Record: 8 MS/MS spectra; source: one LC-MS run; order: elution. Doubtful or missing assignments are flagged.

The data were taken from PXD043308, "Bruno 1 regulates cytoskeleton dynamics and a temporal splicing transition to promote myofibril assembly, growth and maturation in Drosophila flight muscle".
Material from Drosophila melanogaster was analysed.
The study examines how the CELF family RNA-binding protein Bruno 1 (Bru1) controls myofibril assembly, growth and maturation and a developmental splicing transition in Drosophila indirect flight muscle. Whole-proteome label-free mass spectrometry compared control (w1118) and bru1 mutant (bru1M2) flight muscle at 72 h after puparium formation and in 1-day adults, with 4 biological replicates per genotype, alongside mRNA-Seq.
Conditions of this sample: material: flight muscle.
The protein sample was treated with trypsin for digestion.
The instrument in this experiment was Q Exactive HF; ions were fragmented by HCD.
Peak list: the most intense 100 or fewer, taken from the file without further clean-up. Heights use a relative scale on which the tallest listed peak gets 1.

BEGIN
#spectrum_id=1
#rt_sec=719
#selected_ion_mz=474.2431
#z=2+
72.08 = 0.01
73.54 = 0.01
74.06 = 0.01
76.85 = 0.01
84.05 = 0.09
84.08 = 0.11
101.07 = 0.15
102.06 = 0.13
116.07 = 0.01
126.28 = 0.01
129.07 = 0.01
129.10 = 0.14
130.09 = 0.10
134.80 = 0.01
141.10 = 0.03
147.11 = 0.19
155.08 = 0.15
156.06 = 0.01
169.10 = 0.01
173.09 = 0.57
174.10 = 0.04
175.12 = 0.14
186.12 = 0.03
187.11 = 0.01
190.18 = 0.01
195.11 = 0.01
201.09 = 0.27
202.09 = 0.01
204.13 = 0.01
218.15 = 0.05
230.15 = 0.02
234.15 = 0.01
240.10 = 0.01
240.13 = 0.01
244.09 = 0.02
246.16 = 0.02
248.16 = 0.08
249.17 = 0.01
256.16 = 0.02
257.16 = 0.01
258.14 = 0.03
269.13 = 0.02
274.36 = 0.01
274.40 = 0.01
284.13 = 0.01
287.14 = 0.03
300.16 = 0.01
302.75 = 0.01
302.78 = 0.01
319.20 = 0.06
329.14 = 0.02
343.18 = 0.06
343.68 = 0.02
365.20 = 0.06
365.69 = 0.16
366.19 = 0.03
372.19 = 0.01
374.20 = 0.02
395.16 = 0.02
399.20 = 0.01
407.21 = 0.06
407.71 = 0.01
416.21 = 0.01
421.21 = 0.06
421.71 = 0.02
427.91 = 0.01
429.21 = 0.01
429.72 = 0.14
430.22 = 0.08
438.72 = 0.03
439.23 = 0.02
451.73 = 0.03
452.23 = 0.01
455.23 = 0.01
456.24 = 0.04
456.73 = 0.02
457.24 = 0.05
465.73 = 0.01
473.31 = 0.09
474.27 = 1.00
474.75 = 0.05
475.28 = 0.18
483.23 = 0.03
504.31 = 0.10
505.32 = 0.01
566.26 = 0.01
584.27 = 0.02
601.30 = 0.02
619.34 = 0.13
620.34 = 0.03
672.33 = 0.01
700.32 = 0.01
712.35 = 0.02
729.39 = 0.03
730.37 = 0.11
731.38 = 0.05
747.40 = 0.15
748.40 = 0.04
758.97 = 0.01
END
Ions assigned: y1 147.11, y2 248.16, y3 319.20, y4 504.31, y5 619.34, y6 747.40, y6^2+ 374.20, y7^2+ 438.72, b2 201.09, b3 329.14, b6 700.32, y1-H2O 129.10, y1-NH3 130.09, y2-H2O 230.15, y6-H2O 729.39, y6-NH3 730.37, y6-H2O^2+ 365.20, y6-NH3^2+ 365.69, y7-H2O^2+ 429.72, a2 173.09, a6 672.33, prec-NH3^2+ 465.73, int QD 244.09, int K[+57.0215]A 257.16, int QDK[+57.0215] 429.21, immonium T 74.06, immonium E-H2O 84.05, immonium K-NH3 84.08, immonium Q 101.07, immonium E 102.06, a2 13C 174.10, b2 13C 202.09, y2 13C 249.17, y6-NH3^2+ 13C 366.19, y7-H2O^2+ 13C 430.22, y7^2+ 13C 439.23, y4 13C 505.32, y5 13C 620.34, y6-NH3 13C 731.38, y6 13C 748.40
Interpretation: AEQDK[+57.0215]ATK
Probability: 0.75
Alternatives: none in contention
Precursor neutral mass: 946.472 Da

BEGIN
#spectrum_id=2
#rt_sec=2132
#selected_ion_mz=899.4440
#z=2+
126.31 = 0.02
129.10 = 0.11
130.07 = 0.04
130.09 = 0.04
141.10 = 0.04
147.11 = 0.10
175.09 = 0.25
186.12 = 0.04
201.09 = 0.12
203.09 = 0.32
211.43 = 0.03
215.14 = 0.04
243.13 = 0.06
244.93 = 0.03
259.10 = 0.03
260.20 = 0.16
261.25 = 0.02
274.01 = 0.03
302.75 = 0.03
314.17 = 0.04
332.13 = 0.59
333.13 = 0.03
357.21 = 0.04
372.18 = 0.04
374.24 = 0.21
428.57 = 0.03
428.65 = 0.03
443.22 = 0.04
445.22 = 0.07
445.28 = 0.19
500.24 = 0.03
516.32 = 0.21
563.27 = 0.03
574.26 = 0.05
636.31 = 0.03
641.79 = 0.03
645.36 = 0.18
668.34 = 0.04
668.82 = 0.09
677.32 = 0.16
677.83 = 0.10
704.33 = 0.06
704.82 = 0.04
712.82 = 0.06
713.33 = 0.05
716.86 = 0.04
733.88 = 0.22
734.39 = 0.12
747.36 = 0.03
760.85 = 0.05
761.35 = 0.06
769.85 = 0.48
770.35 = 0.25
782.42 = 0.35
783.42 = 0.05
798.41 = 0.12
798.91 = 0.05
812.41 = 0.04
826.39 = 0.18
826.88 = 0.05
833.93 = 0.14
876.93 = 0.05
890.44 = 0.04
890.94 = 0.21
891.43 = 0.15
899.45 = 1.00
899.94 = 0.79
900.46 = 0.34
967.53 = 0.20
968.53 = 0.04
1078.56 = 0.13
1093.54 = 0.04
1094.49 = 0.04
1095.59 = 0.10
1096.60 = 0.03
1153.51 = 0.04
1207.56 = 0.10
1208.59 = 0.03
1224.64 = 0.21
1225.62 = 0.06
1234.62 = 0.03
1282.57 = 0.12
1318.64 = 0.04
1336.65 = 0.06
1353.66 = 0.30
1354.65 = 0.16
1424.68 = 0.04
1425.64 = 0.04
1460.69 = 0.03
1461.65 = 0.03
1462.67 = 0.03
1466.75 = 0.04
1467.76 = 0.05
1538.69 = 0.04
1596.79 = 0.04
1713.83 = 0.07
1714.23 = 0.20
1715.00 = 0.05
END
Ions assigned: y1 147.11, y2 260.20, y3 374.24, y4 445.28, y5 516.32, y6 645.36, y7 782.42, y8 967.53, y9 1095.59, y10 1224.64, y11 1353.66, y12 1466.75, y12^2+ 733.88, y13^2+ 798.41, y14^2+ 833.93, b2 203.09, b3 332.13, b4 445.22, b5 574.26, b9 1153.51, b10 1282.57, b10^2+ 641.79, b12^2+ 712.82, b13 1538.69, b13^2+ 769.85, b14^2+ 826.39, y1-H2O 129.10, y1-NH3 130.09, y3-NH3 357.21, y9-NH3 1078.56, y11-NH3 1336.65, y11-H2O^2+ 668.34, y11-NH3^2+ 668.82, b12-NH3^2+ 704.33, b13-H2O^2+ 760.85, a2 175.09, prec-H2O^2+ 890.44, prec-NH3^2+ 890.94, prec^2+ 899.45, int AE 201.09, int EL-CO 215.14, int EL 243.13, int AEL 314.17, int ELE 372.18, b12-NH3^2+ 13C 704.82, b12^2+ 13C 713.33, y12^2+ 13C 734.39, b13-H2O^2+ 13C 761.35, b13^2+ 13C 770.35, y7 13C 783.42, y13^2+ 13C 798.91, prec-NH3^2+ 13C 891.43, prec^2+ 13C 899.94, y8 13C 968.53, y12 13C 1467.76
Interpretation: MAELEEQK[+57.0215]HEAANLK
Probability: 0.90
Alternatives: none in contention
Modifications: carbamidomethylation on K8 | Calculated mass: 1796.8727 Da | Mass error: +0.4 ppm | Explained intensity: 79% | Bond coverage: 14 of 14 | Organism: Drosophila melanogaster | Precursor neutral mass: 1796.873 Da

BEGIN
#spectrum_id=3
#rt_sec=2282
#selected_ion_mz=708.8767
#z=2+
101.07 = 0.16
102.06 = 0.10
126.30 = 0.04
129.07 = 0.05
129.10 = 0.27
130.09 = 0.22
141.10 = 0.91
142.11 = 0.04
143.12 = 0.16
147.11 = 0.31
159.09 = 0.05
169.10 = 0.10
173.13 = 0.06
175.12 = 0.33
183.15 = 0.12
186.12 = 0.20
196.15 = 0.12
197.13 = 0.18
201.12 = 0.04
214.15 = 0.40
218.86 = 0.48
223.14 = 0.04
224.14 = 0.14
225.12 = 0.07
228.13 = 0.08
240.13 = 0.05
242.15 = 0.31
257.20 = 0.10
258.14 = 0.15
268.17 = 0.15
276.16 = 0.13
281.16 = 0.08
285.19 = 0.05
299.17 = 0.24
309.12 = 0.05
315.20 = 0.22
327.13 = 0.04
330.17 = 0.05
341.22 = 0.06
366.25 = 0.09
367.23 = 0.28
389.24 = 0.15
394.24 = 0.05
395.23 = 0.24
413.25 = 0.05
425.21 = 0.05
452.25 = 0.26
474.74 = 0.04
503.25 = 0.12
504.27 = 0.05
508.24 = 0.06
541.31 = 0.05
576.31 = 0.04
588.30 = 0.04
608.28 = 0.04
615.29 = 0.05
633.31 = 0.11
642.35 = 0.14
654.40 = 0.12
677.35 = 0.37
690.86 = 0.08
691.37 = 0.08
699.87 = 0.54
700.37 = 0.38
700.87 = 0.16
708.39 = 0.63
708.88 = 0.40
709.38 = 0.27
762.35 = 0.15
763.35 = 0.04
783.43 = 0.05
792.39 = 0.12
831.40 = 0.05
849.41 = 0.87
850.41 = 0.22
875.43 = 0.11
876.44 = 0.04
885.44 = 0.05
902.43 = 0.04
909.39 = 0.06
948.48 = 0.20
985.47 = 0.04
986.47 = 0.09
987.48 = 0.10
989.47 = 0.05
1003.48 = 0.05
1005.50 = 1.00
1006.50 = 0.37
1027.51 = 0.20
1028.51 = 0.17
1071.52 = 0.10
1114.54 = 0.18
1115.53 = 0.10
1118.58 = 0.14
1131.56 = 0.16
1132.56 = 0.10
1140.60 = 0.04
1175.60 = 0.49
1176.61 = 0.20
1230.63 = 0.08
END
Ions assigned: y1 175.12, y4 576.31, y5 677.35, y6 792.39, y7 849.41, y7^2+ 425.21, y8 948.48, y8^2+ 474.74, y9 1005.50, y9^2+ 503.25, y10 1118.58, y11 1175.60, y11^2+ 588.30, b2 242.15, b3 299.17, y7-H2O 831.40, y9-H2O 987.48, b2-H2O 224.14, b2-NH3 225.12, b3-H2O 281.16, b4-H2O 394.24, b4-NH3 395.23, b5-NH3 452.25, a1 101.07, a2 214.15, prec-H2O^2+ 699.87, prec^2+ 708.88, int GIG 228.13, int LGIG 341.22, prec-H2O^2+ 13C 700.37, prec-H2O^2+ 13C2 700.87, prec^2+ 13C 709.38, y7 13C 850.41, y9 13C 1006.50, y11 13C 1176.61
Interpretation: QLGIGVGDTTK[+57.0215]DR
Probability: 0.75
Alternatives: none in contention
Precursor neutral mass: 1415.739 Da

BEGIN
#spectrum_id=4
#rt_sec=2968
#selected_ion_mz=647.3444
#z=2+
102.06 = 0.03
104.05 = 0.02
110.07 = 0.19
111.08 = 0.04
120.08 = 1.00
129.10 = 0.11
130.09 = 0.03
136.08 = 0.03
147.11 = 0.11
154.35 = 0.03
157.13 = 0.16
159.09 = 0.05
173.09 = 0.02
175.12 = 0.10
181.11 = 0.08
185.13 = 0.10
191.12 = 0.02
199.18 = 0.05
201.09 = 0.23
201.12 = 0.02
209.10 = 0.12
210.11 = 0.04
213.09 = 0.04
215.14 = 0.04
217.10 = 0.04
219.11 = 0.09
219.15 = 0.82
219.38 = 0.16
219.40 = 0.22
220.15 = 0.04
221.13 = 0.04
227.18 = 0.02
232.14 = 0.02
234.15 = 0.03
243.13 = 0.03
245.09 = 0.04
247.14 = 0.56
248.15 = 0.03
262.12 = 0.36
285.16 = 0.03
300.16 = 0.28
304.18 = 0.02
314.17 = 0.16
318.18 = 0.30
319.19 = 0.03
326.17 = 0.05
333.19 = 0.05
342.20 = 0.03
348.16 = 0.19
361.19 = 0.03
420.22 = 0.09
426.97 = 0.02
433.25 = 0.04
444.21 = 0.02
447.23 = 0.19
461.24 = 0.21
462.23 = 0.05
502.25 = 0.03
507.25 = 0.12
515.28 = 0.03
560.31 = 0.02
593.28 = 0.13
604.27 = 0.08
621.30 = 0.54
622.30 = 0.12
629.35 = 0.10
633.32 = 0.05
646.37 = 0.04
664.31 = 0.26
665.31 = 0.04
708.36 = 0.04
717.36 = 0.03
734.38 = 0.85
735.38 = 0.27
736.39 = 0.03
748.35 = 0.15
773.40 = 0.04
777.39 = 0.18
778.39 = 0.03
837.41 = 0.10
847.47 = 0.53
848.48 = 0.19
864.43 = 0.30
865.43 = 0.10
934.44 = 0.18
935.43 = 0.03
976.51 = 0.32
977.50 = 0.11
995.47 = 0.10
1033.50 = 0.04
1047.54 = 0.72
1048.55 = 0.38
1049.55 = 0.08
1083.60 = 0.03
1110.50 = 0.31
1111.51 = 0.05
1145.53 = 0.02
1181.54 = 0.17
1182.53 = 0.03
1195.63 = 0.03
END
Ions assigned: y1 175.12, y2 232.14, y3 333.19, y4 420.22, y5 507.25, y6 621.30, y7 734.38, y8 847.47, y9 976.51, y10 1047.54, b2 247.14, b3 318.18, b4 447.23, b5 560.31, y6-NH3 604.27, y7-NH3 717.36, a2 219.15, int AE-CO 173.09, int FA-CO 191.12, int II-CO 199.18, int AE 201.09, int EI-CO 215.14, int FA 219.11, int II 227.18, int EI 243.13, int AEI 314.17, int FAE 348.16, int FAEI 461.24, immonium E 102.06, immonium F 120.08, a2 13C 220.15, b2 13C 248.15, b3 13C 319.19, y6 13C 622.30, y7 13C 735.38, y7 13C2 736.39, y8 13C 848.48, y10 13C 1048.55, y10 13C2 1049.55
Interpretation: VFAEIINSSTGR
Probability: 0.99
Alternatives: none in contention
Modifications: none | Calculated mass: 1292.6725 Da | Mass error: +1.4 ppm | Explained intensity: 62% | Bond coverage: 10 of 11 | Precursor neutral mass: 1292.674 Da

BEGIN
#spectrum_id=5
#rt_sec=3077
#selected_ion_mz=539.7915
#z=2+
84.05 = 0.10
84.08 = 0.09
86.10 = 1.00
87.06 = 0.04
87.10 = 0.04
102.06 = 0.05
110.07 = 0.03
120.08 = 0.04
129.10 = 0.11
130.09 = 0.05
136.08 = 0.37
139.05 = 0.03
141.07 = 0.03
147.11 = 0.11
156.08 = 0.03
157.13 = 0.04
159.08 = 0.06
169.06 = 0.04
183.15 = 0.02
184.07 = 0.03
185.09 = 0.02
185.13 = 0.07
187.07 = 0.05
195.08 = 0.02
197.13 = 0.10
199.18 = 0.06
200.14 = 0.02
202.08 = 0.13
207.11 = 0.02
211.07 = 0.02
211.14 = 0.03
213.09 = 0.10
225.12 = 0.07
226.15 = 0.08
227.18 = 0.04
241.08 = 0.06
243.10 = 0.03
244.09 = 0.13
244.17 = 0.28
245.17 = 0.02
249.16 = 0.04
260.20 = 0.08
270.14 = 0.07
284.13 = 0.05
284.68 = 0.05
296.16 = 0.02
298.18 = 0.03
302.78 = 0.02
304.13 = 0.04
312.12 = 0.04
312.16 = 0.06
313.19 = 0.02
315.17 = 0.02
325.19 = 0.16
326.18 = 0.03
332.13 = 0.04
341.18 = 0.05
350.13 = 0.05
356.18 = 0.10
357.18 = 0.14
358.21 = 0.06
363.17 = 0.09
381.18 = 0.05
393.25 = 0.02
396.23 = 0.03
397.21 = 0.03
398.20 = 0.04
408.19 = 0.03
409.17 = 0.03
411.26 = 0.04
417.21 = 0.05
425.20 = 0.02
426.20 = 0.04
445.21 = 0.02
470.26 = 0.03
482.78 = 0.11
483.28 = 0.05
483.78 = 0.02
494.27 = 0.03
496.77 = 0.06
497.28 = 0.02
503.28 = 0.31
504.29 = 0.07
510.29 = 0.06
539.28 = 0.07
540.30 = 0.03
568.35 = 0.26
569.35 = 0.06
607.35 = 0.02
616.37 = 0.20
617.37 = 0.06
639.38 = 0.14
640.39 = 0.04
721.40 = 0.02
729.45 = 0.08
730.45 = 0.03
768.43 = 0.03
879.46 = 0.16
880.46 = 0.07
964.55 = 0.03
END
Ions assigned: y1 147.11, y2 260.20, y4 503.28, y5 616.37, y6 729.45, b2 187.07, b3 350.13, y1-H2O 129.10, y1-NH3 130.09, b2-H2O 169.06, b3-H2O 332.13, b4-H2O 445.21, a1 102.06, a2 159.08, int LGE[+57.0215] 357.18, int LLGE[+57.0215] 470.26, immonium E-H2O 84.05, immonium K-NH3 84.08, immonium L/I 86.10, immonium Y 136.08, immonium L/I 13C 87.10, y4 13C 504.29, y5 13C 617.37, y6 13C 730.45
Interpretation: EGYLLGE[+57.0215]IK
Probability: 0.75
Alternatives: none in contention
Precursor neutral mass: 1077.568 Da

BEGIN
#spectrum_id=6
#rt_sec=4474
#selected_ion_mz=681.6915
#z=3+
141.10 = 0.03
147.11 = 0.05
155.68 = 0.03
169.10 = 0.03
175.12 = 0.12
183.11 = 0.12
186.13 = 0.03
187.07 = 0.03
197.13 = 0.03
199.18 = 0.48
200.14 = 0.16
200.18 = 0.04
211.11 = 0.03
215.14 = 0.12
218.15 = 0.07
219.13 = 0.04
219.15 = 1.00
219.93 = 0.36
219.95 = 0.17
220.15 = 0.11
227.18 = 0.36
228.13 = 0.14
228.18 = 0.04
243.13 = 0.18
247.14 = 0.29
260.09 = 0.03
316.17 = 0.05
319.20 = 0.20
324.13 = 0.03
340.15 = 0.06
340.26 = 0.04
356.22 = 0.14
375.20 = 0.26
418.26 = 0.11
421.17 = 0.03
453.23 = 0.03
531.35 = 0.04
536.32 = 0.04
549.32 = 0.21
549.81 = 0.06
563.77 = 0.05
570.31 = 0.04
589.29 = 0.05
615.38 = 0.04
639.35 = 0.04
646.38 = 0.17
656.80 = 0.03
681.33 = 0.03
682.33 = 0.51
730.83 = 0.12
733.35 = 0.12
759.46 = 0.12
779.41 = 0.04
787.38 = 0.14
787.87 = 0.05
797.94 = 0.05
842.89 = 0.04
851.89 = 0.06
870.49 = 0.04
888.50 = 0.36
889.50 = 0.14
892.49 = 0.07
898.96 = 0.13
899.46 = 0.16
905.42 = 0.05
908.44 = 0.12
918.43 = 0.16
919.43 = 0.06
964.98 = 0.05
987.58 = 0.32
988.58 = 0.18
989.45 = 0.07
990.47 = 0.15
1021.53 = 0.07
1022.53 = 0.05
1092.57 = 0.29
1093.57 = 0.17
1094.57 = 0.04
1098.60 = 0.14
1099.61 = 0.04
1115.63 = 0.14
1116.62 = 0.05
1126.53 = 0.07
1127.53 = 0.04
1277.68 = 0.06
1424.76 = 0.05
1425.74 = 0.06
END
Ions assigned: y1 175.12, y4 536.32, y6 779.41, y7 892.49, y8 1021.53, y9 1092.57, y10 1277.68, y10^2+ 639.35, y11 1424.76, y13^2+ 797.94, y15^2+ 898.96, b2 247.14, y3-H2O^2+ 186.13, b3-H2O 316.17, a2 219.15, int SDG 260.09, a2 13C 220.15, y15^2+ 13C 899.46, y8 13C 1022.53, y9 13C 1093.57, y9 13C2 1094.57
Interpretation: FVSDGIFK[+57.0215]AELNEFLTR
Probability: 0.90
Alternatives: none in contention
Modifications: carbamidomethylation on K8 | Calculated mass: 2042.0473 Da | Mass error: +2.6 ppm | Explained intensity: 28% | Bond coverage: 10 of 16 | Precursor neutral mass: 2042.053 Da

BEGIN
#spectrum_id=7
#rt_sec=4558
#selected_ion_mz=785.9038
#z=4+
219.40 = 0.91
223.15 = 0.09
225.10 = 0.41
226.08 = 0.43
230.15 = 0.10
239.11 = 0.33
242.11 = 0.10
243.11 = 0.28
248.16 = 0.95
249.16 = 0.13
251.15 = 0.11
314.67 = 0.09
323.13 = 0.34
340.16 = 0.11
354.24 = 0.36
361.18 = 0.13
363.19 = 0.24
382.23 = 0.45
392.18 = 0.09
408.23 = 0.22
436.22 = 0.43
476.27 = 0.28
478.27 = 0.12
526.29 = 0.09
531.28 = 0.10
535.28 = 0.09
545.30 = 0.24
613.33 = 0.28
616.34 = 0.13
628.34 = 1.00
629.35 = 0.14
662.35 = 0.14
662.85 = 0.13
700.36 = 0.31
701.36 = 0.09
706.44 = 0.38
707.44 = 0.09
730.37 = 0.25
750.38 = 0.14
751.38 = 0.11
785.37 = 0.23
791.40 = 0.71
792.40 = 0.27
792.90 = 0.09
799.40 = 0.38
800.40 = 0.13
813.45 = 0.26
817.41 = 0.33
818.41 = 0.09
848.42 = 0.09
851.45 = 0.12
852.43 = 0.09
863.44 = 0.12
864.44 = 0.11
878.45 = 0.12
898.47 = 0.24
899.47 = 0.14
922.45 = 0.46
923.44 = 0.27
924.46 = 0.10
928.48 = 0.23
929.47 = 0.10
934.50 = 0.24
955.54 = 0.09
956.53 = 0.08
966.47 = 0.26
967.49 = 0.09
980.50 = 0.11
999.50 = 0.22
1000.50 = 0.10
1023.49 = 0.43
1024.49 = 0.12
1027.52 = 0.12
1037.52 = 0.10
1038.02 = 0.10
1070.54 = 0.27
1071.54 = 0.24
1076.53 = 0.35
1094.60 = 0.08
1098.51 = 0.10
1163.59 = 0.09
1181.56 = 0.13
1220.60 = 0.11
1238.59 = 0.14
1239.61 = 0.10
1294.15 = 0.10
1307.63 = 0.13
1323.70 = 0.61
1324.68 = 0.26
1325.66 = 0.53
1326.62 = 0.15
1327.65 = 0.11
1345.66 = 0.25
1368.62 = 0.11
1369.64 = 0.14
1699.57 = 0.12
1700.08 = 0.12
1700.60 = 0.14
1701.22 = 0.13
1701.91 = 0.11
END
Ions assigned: y2 248.16, y3 363.19, y4 476.27, y5 613.33, y6 700.36, y7 813.45, y8 928.48, y9 999.50, y10 1070.54, y13 1323.70, y13^2+ 662.35, y20^3+ 730.37, b2 243.11, b3 340.16, y2-H2O 230.15, b2-H2O 225.10, b2-NH3 226.08, b3-NH3 323.13, b4-NH3 436.22, b5-NH3 535.28, b7-H2O 750.38, b19-NH3^2+ 1027.52, int PLVTD 526.29, y2 13C 249.16, y13^2+ 13C 662.85, y6 13C 701.36, b7-H2O 13C 751.38, y9 13C 1000.50, y10 13C 1071.54
Interpretation: QNPLVTDLALYDIVHTPGVAADLSHIDTK and an aluminium ion in place of three protons (+23.958 Da), position not fixed by the fragments
Probability: 0.90
Alternatives: none in contention
Organism: Drosophila melanogaster | Precursor neutral mass: 3139.586 Da

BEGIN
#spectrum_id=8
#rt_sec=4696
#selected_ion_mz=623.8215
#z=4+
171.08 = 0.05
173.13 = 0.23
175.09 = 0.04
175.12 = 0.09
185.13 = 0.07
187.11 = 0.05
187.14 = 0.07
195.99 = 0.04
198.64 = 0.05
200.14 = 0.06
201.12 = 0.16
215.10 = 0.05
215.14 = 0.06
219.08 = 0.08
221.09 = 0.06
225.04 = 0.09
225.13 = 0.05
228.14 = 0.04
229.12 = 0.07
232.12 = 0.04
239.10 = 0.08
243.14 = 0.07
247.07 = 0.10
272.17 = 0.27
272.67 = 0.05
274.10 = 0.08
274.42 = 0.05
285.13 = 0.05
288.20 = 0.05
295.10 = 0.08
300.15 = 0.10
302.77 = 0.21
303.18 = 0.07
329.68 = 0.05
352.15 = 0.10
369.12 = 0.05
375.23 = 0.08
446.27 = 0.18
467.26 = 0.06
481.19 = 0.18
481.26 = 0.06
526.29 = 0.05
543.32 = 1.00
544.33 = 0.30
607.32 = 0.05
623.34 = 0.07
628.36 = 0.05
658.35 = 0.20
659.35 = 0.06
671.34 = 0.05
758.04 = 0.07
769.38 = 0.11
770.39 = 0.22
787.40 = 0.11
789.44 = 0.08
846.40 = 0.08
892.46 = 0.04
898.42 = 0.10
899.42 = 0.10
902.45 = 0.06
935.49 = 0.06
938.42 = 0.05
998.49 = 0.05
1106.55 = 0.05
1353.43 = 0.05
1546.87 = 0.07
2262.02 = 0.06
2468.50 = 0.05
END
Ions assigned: y1 175.12, y2 288.20, y3 375.23, y4 446.27, y5 543.32, y5^2+ 272.17, y6 658.35, y6^2+ 329.68, y7 787.40, b2 201.12, b7 671.34, y5-NH3 526.29, a2 173.13, int QV-CO 200.14, int LE-CO 215.14, int LE-H2O 225.13, int QV 228.14, int DL 229.12, int LE 243.14, int TGD 274.10, y5^2+ 13C 272.67, y5 13C 544.33, y6 13C 659.35
Interpretation: VTGDLGQVLFHFYNLEDPASIR with an M+1 precursor
Probability: 0.85
Alternatives: VTGDLGQVLFHFYN[+0.9840]LEDPASIR (prob. 0.05)
Modifications: none | Calculated mass: 2490.2543 Da | Explained intensity: 50% | Bond coverage: 9 of 21 | Precursor neutral mass: 2491.257 Da (M+1 peak)